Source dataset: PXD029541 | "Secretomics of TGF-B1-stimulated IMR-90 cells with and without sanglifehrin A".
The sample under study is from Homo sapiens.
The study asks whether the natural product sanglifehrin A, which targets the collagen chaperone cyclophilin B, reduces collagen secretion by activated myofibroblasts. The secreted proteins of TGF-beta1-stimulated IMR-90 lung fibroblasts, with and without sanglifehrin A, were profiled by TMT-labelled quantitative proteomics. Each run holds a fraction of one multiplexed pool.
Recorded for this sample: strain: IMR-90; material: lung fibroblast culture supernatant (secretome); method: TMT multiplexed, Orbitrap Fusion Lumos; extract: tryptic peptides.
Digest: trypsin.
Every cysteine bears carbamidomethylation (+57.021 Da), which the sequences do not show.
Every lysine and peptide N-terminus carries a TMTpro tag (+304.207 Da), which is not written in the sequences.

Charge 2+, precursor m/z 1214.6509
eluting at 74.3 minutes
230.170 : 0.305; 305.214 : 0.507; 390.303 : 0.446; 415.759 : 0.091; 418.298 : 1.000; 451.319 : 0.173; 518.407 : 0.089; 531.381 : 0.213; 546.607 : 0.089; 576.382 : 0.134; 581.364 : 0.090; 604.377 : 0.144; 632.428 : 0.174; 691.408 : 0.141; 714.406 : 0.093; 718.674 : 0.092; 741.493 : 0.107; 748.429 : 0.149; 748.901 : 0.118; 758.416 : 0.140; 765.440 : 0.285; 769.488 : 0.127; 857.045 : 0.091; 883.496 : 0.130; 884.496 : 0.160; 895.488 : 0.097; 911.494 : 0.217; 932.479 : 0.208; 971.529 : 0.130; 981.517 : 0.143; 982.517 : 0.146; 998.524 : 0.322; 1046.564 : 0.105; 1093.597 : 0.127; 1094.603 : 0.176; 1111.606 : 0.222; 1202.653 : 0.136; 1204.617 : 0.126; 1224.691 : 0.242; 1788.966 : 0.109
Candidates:
1. LWSGYSLLYFEGQEK	firm
Mods: only the fixed ones | Chemical formula: C103[13C]14H172N20[15N]4O31 | Theoretical neutral mass: 2427.2971 Da | Mass error: -4.1 ppm | Share of listed intensity explained: 57% | Bonds covered: 10 of 14 | Species: Homo sapiens | Measured neutral mass: 2427.287 Da | Order taken from the database: Y9-E11, G12-E14
Matched peaks:
230.170 : 0.305 n/a; 305.214 : 0.507 intact tag; 390.303 : 0.446 a1; 415.759 : 0.091 n/a; 418.298 : 1.000 b1; 451.319 : 0.173 y1; 518.407 : 0.089 n/a; 531.381 : 0.213 n/a; 546.607 : 0.089 n/a; 576.382 : 0.134 a2; 581.364 : 0.090 n/a; 604.377 : 0.144 b2; 632.428 : 0.174 n/a; 691.408 : 0.141 b3; 714.406 : 0.093 n/a; 718.674 : 0.092 n/a; 741.493 : 0.107 n/a; 748.429 : 0.149 b4; 748.901 : 0.118 n/a; 758.416 : 0.140 n/a; 765.440 : 0.285 y4; 769.488 : 0.127 n/a; 857.045 : 0.091 n/a; 883.496 : 0.130 a5; 884.496 : 0.160 n/a; 895.488 : 0.097 n/a; 911.494 : 0.217 b5; 932.479 : 0.208 n/a; 971.529 : 0.130 n/a; 981.517 : 0.143 n/a; 982.517 : 0.146 n/a; 998.524 : 0.322 b6; 1046.564 : 0.105 n/a; 1093.597 : 0.127 b7-H2O; 1094.603 : 0.176 n/a; 1111.606 : 0.222 b7; 1202.653 : 0.136 n/a; 1204.617 : 0.126 y7; 1224.691 : 0.242 b8; 1788.966 : 0.109 n/a